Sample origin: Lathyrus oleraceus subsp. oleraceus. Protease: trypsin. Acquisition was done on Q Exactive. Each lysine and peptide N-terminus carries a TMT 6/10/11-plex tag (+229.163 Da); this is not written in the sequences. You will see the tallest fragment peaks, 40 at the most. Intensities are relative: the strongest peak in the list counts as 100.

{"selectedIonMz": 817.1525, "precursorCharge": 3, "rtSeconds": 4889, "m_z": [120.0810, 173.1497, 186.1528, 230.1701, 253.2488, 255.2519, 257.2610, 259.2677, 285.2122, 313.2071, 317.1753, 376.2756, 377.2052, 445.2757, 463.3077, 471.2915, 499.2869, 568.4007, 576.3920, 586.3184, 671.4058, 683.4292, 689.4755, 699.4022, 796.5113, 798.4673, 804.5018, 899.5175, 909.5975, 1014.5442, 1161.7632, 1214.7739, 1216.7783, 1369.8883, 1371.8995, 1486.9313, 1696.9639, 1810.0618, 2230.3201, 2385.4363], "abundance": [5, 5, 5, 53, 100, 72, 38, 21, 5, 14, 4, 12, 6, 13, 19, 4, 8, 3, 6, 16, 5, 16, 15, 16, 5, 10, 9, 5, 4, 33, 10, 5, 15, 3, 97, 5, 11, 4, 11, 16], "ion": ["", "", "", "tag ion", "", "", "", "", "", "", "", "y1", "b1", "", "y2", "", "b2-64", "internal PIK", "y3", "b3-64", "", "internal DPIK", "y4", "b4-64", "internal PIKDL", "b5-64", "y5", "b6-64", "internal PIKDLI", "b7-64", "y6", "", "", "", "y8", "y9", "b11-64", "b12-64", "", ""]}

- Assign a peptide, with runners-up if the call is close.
  M[+15.9949]WSIVTDPIKDLISK
Match confidence: near certain
Other contenders: n/a

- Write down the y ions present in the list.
  y1, y2, y3, y4, y5, y6, y8 and y9.

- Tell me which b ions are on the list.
  b1.

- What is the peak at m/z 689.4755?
  m/z 689.4755 is due to y4, that is, the last 4 residues (LISK), charge 1+.